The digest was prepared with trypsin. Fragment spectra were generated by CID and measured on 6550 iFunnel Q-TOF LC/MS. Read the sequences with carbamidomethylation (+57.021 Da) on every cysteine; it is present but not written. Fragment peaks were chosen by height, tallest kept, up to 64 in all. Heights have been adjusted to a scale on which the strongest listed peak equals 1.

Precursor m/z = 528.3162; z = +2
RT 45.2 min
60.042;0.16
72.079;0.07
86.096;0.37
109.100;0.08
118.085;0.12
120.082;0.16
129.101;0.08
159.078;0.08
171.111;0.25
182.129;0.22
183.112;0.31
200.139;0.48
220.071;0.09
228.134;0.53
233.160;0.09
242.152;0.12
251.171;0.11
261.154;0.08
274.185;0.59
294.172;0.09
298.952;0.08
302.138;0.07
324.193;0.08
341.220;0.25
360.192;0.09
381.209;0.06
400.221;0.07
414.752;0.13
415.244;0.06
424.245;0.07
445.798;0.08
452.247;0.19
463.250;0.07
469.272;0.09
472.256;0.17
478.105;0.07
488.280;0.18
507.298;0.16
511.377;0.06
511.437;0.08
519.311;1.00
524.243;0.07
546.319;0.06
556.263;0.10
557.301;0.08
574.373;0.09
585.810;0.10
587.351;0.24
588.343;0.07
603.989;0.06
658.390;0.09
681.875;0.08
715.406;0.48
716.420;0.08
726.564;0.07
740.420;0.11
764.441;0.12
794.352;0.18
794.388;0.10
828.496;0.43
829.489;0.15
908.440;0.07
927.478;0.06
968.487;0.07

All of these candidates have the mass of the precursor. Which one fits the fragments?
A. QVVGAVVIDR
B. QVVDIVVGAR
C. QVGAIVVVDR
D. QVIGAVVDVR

Select D (QVIGAVVDVR). Matched b and y ions: 3 for A, 3 for B, 6 for C and 10 for D.

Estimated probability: 0.99
Marked peaks: 72.079 (imm(V)); 86.096 (imm(L/I)); 200.139 (a2); 228.134 (b2); 242.152 (internal IGA); 274.185 (y2); 324.193 (b3-NH3); 341.220 (b3); 381.209 (b4-NH3); 414.752 (y8^2+); 452.247 (b5-NH3); 469.272 (b5); 488.280 (y4); 519.311 (precursor-H2O^2+); 587.351 (y5); 658.390 (y6); 715.406 (y7); 764.441 (b8-H2O); 828.496 (y8)